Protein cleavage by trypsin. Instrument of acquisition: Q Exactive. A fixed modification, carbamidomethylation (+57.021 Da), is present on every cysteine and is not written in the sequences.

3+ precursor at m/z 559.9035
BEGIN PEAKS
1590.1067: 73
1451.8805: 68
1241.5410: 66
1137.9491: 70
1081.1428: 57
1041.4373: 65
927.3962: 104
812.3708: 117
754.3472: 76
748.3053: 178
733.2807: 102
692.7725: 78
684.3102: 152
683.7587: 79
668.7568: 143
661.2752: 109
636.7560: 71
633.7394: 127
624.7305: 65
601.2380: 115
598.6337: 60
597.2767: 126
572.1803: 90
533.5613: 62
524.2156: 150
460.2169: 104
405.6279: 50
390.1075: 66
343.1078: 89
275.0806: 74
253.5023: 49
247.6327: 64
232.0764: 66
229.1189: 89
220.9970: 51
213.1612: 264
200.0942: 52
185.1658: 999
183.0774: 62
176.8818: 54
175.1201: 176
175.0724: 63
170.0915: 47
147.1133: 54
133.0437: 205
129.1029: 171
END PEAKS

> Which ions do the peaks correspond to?
175.1201 -> y1 | 524.2156 -> y4 | 661.2752 -> y5 | 748.3053 -> y6 | 668.7568 -> y11(2+) | 733.2807 -> y12(2+) | 213.1612 -> b2 | 460.2169 -> y4-CH4SO | 597.2767 -> y5-CH4SO | 684.3102 -> y6-CH4SO | 812.3708 -> y7-CH4SO | 927.3962 -> y8-CH4SO | 1041.4373 -> y9-CH4SO | 624.7305 -> y10-NH3(2+) | 636.7560 -> y11-CH4SO(2+) | 185.1658 -> a2 | 229.1189 -> VE internal | 232.0764 -> AC internal | 275.0806 -> CN internal | 390.1075 -> CND internal | 133.0437 -> imm(C(cam))

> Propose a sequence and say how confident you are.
{"LVEACNDQSHSM(ox)DR": "high, 99%"}

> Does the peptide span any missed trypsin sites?
Count: 0.

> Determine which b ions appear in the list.
b2.